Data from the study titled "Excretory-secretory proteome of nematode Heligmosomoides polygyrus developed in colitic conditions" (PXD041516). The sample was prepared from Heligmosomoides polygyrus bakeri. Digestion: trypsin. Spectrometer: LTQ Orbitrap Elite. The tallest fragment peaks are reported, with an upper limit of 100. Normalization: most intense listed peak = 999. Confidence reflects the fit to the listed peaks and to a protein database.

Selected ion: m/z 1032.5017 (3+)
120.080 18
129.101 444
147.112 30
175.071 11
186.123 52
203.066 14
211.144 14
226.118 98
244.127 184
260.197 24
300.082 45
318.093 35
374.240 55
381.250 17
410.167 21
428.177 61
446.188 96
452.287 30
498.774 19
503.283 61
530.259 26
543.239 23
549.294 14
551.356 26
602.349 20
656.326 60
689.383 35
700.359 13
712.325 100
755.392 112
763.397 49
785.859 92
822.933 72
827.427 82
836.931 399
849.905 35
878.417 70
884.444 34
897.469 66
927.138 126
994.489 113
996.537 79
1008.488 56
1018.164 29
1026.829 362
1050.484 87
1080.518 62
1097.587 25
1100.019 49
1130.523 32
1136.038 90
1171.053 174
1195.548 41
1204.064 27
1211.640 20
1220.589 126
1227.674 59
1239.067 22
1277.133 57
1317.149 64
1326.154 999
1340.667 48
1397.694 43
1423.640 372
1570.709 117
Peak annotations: y1 = 147.112 | y2 = 260.197 | y3 = 374.240 | y4 = 503.283 | y5 = 602.349 | y6 = 689.383 | y9 = 1080.518 | y10 = 1195.548 | y12 = 1423.640 | y12^2+ = 712.325 | y13 = 1570.709 | y13^2+ = 785.859 | y14^2+ = 849.905 | y15^2+ = 878.417 | y18^2+ = 1050.484 | y19^2+ = 1100.019 | y21^2+ = 1171.053 | y22^2+ = 1220.589 | y23^2+ = 1277.133 | b2 = 203.066 | b3 = 318.093 | b4 = 446.188 | b5 = 543.239 | b6 = 656.326 | b7 = 755.392 | b9 = 897.469 | b10 = 996.537 | b10^2+ = 498.774 | b11 = 1097.587 | b11^2+ = 549.294 | b13 = 1340.667 | b14 = 1397.694 | b15^2+ = 763.397 | b16^2+ = 836.931 | b19^2+ = 1008.488 | b21^2+ = 1130.523 | b22^2+ = 1204.064 | y1-H2O = 129.101 | y24-NH3^2+ = 1317.149 | b3-H2O = 300.082 | b4-H2O = 428.177 | b23-NH3^2+ = 1239.067 | a2 = 175.071 | precursor-NH3^3+ = 1026.829 | internal GK = 186.123 | internal PI = 211.144 | internal PIVA = 381.250 | internal PIVAA = 452.287 | internal PIVAAV = 551.356 | imm. F = 120.080
Peptide candidates:
- DSDKPIVAAVTNEGKFPMDDEFSVENLK	0.99
Mods: none | Molecular formula: C135H211N33O48S | Calculated mass: 3094.4805 Da | Error: +0.9 ppm | Explained intensity: 67% | From protein: protein disulfide-isomerase (HPBE_LOCUS18372, A0A183G8Y5) | Location: 265-292 | Taxon: Heligmosomoides polygyrus | Neutral mass: 3094.483 Da | Stretches of unproven order: D1-S2, N12-E13, P17-M18, D20-E21